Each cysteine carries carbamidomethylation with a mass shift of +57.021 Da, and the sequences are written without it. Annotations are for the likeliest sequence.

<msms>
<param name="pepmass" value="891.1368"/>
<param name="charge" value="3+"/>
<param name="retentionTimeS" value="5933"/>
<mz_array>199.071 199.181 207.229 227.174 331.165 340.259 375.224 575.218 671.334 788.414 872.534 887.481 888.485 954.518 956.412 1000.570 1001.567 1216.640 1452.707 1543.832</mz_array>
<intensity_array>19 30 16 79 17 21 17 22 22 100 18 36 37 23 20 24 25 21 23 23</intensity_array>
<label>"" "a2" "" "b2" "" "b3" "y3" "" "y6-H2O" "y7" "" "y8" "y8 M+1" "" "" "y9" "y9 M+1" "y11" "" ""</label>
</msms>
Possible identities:
- ILLLDEATSALDAESELVVQDALDK, probability 90%
Modified residues: none | Formula: C116H195N27O44 | Calculated monoisotopic mass: 2670.3851 Da | Error: +1.3 ppm | Bonds covered: 7 of 24 | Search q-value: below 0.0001 | Organism: Phaeodactylum tricornutum | Residues the ladder does not order: L4-E14, S15-E16, V19-A22, L23-K25

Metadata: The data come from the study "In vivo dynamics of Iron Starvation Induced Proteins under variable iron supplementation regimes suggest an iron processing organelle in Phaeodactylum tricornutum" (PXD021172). Species: Phaeodactylum tricornutum. Conditions of this sample: material: cells. The enzyme used for digestion was trypsin. Measurements were performed with Q Exactive Plus as the instrument.